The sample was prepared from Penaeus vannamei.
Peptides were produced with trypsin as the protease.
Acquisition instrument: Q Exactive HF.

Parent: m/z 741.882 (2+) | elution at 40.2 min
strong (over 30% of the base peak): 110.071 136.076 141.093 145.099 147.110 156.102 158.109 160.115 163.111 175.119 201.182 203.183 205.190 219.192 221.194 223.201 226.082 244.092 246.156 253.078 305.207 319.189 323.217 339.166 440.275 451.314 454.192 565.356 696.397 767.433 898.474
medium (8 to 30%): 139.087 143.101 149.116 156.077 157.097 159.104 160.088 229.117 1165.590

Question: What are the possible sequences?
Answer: ENLDLMAMNK(itraq8)
Reliability: very high
Alternatives: none

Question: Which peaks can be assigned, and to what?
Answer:
226.08: b2-18
244.09: b2
339.17: b3-18
451.31: y1
454.19: b4-18
565.36: y2
696.40: y3
767.43: y4
898.47: y5

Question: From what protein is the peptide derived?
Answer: beta-N-acetylhexosaminidase (C7M84_017251, A0A423SKW6), residues 186 to 195; number of other genes with the same peptide: 2.